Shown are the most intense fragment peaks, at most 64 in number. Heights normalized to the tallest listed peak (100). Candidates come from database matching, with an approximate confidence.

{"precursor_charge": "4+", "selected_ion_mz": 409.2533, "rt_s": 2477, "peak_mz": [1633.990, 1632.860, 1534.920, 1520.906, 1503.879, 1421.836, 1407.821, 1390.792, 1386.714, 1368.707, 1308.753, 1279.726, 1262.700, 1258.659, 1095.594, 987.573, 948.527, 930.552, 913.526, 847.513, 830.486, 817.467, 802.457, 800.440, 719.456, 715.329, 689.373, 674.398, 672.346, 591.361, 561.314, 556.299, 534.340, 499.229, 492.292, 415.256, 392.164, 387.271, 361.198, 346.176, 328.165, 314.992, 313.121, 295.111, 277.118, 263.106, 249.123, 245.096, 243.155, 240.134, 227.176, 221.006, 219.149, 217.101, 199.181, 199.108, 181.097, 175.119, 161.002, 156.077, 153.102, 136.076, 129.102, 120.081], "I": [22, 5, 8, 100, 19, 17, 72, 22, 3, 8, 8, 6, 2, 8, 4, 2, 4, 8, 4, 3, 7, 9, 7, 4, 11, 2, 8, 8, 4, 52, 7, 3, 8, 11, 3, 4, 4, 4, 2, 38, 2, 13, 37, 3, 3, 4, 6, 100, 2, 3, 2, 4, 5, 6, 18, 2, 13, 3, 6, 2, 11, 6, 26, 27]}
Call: IIKRFEQKGFRLV (confidence 99%)
Formula: C77H128N22O17
Matched intensity: 48%
Bonds covered: 8 of 12
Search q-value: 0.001
Annotated peaks: 120.081 Imm-F, 199.181 a2, 227.176 b2, 249.123 FE-CO internal, 277.118 FE internal, 361.198 GFR internal, 387.271 y3, 534.340 y4, 561.314 KRFE internal, 591.361 y5, 719.456 y6, 830.486 y7-NH3, 847.513 y7, 1262.700 y10-NH3, 1279.726 y10, 1390.792 y11-NH3, 1407.821 y11, 1503.879 y12-NH3, 1520.906 y12, 1633.990 p

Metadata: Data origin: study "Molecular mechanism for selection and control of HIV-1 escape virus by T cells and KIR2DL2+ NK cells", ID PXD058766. The study's record names Homo sapiens and Human immunodeficiency virus 1. Conditions of this sample: strain: CD4.221-C*12:02; material: B lymphoblastoid cells; treatment: HIV-1 NL4-3 PolV472A infection; genotype: virus Pol V472A mutant; time: 3 days post infection; extract: HLA class I peptides (W6/32 immunoprecipitation); fraction: odd fraction pool. Sample preparation did not include digestion with a protease. Analysis was carried out on Q Exactive HF.